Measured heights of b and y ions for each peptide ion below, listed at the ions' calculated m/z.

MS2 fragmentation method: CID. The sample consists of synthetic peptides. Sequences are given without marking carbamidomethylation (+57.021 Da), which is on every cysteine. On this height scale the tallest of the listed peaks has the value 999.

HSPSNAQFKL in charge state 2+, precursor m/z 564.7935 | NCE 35
225.098: 400 "b2"
260.197: 80 "y2"
297.635: 90 "b6^2+"
322.151: 30 "b3"
360.706: 20 "y6^2+"
361.664: 20 "b7^2+"
404.222: 20 "y7^2+"
407.265: 130 "y3"
409.183: 10 "b4"
435.199: 30 "b8^2+"
452.748: 30 "y8^2+"
496.264: 90 "y9^2+"
499.246: 739 "b9^2+"
523.226: 20 "b5"
535.324: 20 "y4"
594.263: 40 "b6"
606.361: 20 "y5"
720.404: 20 "y6"
722.322: 210 "b7"
807.436: 20 "y7"
869.390: 300 "b8"
904.489: 999 "y8"
991.521: 150 "y9"
997.485: 20 "b9"

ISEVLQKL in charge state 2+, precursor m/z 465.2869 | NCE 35
132.102: 20 "y1"
201.123: 380 "b2"
260.197: 390 "y2"
330.166: 160 "b3"
365.229: 40 "y6^2+"
388.255: 290 "y3"
399.740: 579 "b7^2+"
408.745: 110 "y7^2+"
429.234: 430 "b4"
501.340: 629 "y4"
542.318: 240 "b5"
600.408: 460 "y5"
670.377: 500 "b6"
729.451: 999 "y6"
798.472: 480 "b7"
816.483: 559 "y7"

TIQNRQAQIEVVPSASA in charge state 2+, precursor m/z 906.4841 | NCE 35
343.198: 30 "b3"
432.209: 519 "y5"
470.752: 20 "b8^2+"
531.277: 180 "y6"
591.815: 20 "b10^2+"
630.346: 20 "y7"
641.349: 90 "b11^2+"
690.883: 110 "b12^2+"
735.389: 80 "y14^2+"
739.410: 20 "b13^2+"
741.400: 20 "b6"
759.388: 80 "y8"
782.926: 20 "b14^2+"
799.418: 20 "y15^2+"
812.437: 50 "b7"
818.444: 140 "b15^2+"
861.960: 130 "b16^2+"
872.472: 20 "y9"
940.496: 40 "b8"
1000.531: 20 "y10"
1053.580: 150 "b9"
1182.623: 60 "b10"
1281.691: 280 "b11"
1355.728: 10 "y13"
1380.759: 999 "b12"
1469.771: 460 "y14"

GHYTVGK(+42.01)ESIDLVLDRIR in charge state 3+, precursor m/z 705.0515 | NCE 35
222.656: 150 "y3^2+"
288.203: 20 "y2"
358.151: 250 "b3"
386.245: 10 "y6^2+"
442.787: 120 "y7^2+"
444.304: 120 "y3"
457.722: 10 "b8^2+"
459.199: 80 "b4"
500.301: 10 "y8^2+"
501.238: 20 "b9^2+"
556.843: 20 "y9^2+"
558.267: 110 "b5"
559.331: 80 "y4"
600.359: 90 "y10^2+"
615.289: 50 "b6"
664.880: 40 "y11^2+"
671.836: 20 "b12^2+"
672.415: 40 "y5"
721.370: 10 "b13^2+"
749.933: 30 "y12^2+"
771.484: 20 "y6"
778.444: 999 "y13^2+"
785.394: 40 "b7"
827.978: 410 "y14^2+"
835.425: 20 "b15^2+"
884.568: 90 "y7"
913.476: 30 "b16^2+"
914.437: 30 "b8"
960.033: 10 "y16^2+"
1001.469: 20 "b9"
1229.580: 20 "b11"
1669.843: 10 "b15"

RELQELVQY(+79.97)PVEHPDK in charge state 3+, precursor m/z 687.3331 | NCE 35
248.629: 10 "y4^2+"
262.140: 30 "y2"
286.151: 30 "b2"
313.151: 40 "y5^2+"
328.672: 40 "b5^2+"
359.193: 140 "y3"
362.685: 20 "y6^2+"
385.214: 70 "b6^2+"
399.235: 30 "b3"
411.211: 210 "y7^2+"
434.748: 100 "b7^2+"
496.251: 150 "y4"
498.777: 140 "b8^2+"
527.294: 190 "b4"
532.726: 460 "y8^2+"
596.755: 390 "y9^2+"
620.292: 380 "b9^2+"
625.294: 110 "y5"
646.290: 899 "y10^2+"
656.336: 519 "b5"
668.818: 999 "b10^2+"
702.832: 50 "y11^2+"
718.353: 20 "b11^2+"
724.362: 70 "y6"
767.353: 50 "y12^2+"
769.420: 579 "b6"
782.874: 40 "b12^2+"
821.415: 809 "y7"
831.382: 40 "y13^2+"
851.403: 330 "b13^2+"
868.489: 679 "b7"
899.930: 50 "b14^2+"
952.445: 50 "y15^2+"
957.443: 120 "b15^2+"
996.547: 170 "b8"
1064.445: 260 "y8"
1192.503: 80 "y9"
1239.577: 100 "b9"
1291.572: 40 "y10"
1435.698: 10 "b11"
1564.741: 10 "b12"

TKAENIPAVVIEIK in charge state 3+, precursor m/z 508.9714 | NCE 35
260.197: 70 "y2"
301.187: 50 "b3"
329.182: 40 "b6^2+"
350.734: 100 "y6^2+"
377.708: 160 "b7^2+"
389.239: 70 "y3"
413.227: 210 "b8^2+"
434.779: 999 "y8^2+"
462.761: 330 "b9^2+"
491.321: 50 "y9^2+"
502.324: 240 "y4"
544.273: 60 "b5"
568.837: 40 "b11^2+"
601.392: 460 "y5"
612.864: 10 "y11^2+"
633.359: 50 "b12^2+"
648.382: 10 "y12^2+"
657.357: 719 "b6"
689.901: 50 "b13^2+"
700.460: 190 "y6"
712.430: 20 "y13^2+"
771.497: 90 "y7"
825.446: 180 "b8"
868.550: 80 "y8"
924.515: 60 "b9"

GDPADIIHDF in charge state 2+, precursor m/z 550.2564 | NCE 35
166.086: 10 "y1"
341.146: 20 "b4"
418.172: 70 "y3"
456.173: 20 "b5"
464.232: 999 "y8^2+"
467.717: 40 "b9^2+"
521.746: 60 "y9^2+"
531.256: 110 "y4"
569.257: 60 "b6"
644.340: 50 "y5"
682.341: 60 "b7"
759.367: 50 "y6"
819.400: 10 "b8"
830.404: 20 "y7"
927.457: 30 "y8"

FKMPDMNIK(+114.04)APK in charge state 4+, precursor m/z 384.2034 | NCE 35
138.589: 10 "b2^2+"
147.113: 140 "y1"
158.105: 30 "y3^2+"
186.452: 20 "y4^3+"
204.109: 80 "b3^2+"
224.146: 30 "y5^3+"
244.166: 549 "y2"
252.636: 80 "b4^2+"
262.161: 40 "y6^3+"
276.171: 190 "b2"
279.174: 130 "y4^2+"
305.841: 170 "y7^3+"
310.149: 230 "b5^2+"
315.203: 999 "y3"
335.716: 220 "y5^2+"
344.183: 50 "y8^3+"
375.669: 709 "b6^2+"
376.534: 60 "y9^3+"
392.737: 80 "y6^2+"
407.211: 869 "b3"
420.214: 70 "y10^3+"
430.883: 400 "b10^3+"
432.691: 210 "b7^2+"
458.258: 320 "y7^2+"
463.234: 170 "b11^3+"
489.233: 200 "b8^2+"
504.264: 50 "b4"
515.771: 50 "y8^2+"
557.341: 280 "y4"
564.297: 200 "y9^2+"
610.302: 60 "b9^2+"
619.291: 120 "b5"
629.818: 10 "y10^2+"
645.820: 20 "b10^2+"
670.425: 40 "y5"
750.331: 40 "b6"
864.374: 50 "b7"

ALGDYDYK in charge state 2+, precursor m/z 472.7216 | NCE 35
185.128: 250 "b2"
242.150: 10 "b3"
310.176: 140 "y2"
357.177: 30 "b4"
437.203: 70 "y7^2+"
588.266: 60 "y4"
635.267: 120 "b6"
703.293: 30 "y5"
760.315: 999 "y6"
873.399: 20 "y7"

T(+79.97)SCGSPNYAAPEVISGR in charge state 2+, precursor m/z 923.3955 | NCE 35
319.172: 80 "y3"
429.084: 30 "b3"
432.257: 110 "y4"
486.105: 20 "b4"
531.325: 60 "y5"
531.783: 20 "y10^2+"
573.137: 50 "b5"
637.330: 60 "y12^2+"
660.367: 30 "y6"
680.846: 50 "y13^2+"
709.357: 120 "y14^2+"
757.420: 999 "y7"
784.233: 30 "b7"
789.372: 180 "y15^2+"
828.457: 619 "y8"
899.495: 320 "y9"
947.296: 10 "b8"
1018.334: 20 "b9"
1062.558: 100 "y10"
1089.371: 90 "b10"
1176.601: 50 "y11"
1186.423: 20 "b11"
1273.654: 360 "y12"
1315.466: 10 "b12"
1360.686: 40 "y13"
1414.534: 30 "b13"
1417.707: 150 "y14"
1527.619: 50 "b14"
1671.672: 20 "b16"

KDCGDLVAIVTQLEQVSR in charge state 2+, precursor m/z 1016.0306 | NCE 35
361.219: 20 "y3"
461.181: 10 "b4"
489.278: 90 "y4"
530.293: 10 "y9^2+"
576.208: 160 "b5"
618.321: 110 "y5"
689.292: 90 "b6"
731.405: 180 "y6"
771.895: 50 "b14^2+"
785.944: 10 "y14^2+"
788.361: 300 "b7"
814.454: 20 "y15^2+"
859.398: 320 "b8"
885.459: 30 "b16^2+"
894.470: 20 "y16^2+"
928.975: 10 "b17^2+"
951.983: 50 "y17^2+"
960.511: 599 "y8"
972.482: 370 "b9"
1059.579: 739 "y9"
1071.550: 230 "b10"
1172.598: 519 "b11"
1243.700: 999 "y11"
1300.657: 70 "b12"
1342.769: 310 "y12"
1413.741: 70 "b13"
1455.853: 320 "y13"
1542.783: 80 "b14"
1570.880: 30 "y14"
1627.901: 50 "y15"
1670.842: 30 "b15"
1769.910: 40 "b16"
1787.932: 50 "y16"
1856.942: 30 "b17"
1902.959: 30 "y17"

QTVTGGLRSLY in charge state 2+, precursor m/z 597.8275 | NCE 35
182.081: 176 "y1"
230.114: 176 "b2"
295.165: 176 "y2"
329.182: 176 "b3"
382.197: 118 "y3"
430.230: 118 "b4"
433.740: 470 "y8^2+"
450.749: 176 "b9^2+"
483.274: 235 "y9^2+"
507.291: 823 "b10^2+"
533.798: 118 "y10^2+"
538.298: 529 "y4"
544.273: 353 "b6"
651.382: 176 "y5"
657.357: 59 "b7"
708.404: 411 "y6"
765.425: 881 "y7"
813.458: 176 "b8"
866.473: 999 "y8"
900.490: 235 "b9"
965.541: 411 "y9"
1013.574: 118 "b10"

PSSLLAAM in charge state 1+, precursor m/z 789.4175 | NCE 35
272.124: 40 "b3"
385.208: 160 "b4"
405.217: 20 "y4"
498.292: 400 "b5"
518.301: 10 "y5"
569.329: 490 "b6"
605.333: 60 "y6"
640.366: 999 "b7"